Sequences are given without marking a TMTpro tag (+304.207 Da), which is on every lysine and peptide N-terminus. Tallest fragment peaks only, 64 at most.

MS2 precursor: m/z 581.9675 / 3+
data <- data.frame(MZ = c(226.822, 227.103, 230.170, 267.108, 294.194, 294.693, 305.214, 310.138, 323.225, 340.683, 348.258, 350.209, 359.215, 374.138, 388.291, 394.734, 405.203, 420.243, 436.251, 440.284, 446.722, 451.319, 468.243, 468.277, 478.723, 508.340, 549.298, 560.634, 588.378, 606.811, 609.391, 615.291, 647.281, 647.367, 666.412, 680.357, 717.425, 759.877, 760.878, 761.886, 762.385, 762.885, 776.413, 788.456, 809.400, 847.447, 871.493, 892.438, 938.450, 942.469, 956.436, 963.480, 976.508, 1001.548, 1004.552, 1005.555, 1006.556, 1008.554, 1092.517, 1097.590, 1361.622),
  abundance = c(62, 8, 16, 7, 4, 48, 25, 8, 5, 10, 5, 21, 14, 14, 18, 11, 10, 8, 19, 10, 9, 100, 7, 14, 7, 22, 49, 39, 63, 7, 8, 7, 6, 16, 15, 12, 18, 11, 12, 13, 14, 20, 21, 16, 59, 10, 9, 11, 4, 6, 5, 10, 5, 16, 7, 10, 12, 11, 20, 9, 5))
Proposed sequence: YDPEM[+15.9949]AEHK
Estimated probability: 0.99
Mods: oxidation on M5
Theoretical neutral mass: 1742.8795 Da
Explained intensity: 51%
Stretches of unproven order: D2-P3
Peak identities: 451.32: y1, 588.38: y2, 294.69: y2++, 717.43: y3, 359.22: y3++, 788.46: y4, 394.73: y4++, 468.28: b1, 680.36: b3, 809.40: b4, 956.44: b5, 350.21: y3-H2O++, 871.49: y5-CH4SO, 1097.59: y7-CH4SO, 892.44: b5-CH4SO, 963.48: b6-CH4SO, 1092.52: b7-CH4SO, 440.28: a1, 560.63: precursor-CH4SO+++, 374.14: internal-PEM[+15.9949], 305.21: whole tag

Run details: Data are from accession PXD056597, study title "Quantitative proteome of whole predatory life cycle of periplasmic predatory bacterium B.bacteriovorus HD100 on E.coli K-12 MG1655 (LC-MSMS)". Sample from Bdellovibrio bacteriovorus HD100. Experimental condition: strain: HD100 and K-12 MG1655; material: cell pellet; genotype: wild type; medium: Ca/HEPES buffer. Digestion was done with trypsin. Spectra from Orbitrap Fusion Lumos.